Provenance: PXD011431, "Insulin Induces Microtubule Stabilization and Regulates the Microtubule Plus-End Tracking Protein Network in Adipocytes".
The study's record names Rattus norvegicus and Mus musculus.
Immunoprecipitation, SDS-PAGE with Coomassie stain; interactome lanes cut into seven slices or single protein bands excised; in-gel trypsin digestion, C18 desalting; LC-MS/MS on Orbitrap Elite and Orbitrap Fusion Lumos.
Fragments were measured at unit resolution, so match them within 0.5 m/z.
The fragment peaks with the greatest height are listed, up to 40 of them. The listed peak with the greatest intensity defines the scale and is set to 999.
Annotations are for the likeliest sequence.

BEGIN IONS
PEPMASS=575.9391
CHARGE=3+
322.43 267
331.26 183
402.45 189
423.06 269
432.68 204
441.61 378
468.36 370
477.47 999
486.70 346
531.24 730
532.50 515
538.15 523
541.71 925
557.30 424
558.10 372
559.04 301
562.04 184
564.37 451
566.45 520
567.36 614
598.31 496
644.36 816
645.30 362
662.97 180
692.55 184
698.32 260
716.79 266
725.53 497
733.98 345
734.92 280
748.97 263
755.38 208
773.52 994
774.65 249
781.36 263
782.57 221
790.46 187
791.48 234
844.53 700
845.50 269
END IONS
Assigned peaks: nothing assigned
Sequences that fit: unknown
Measured neutral mass: 1724.795 Da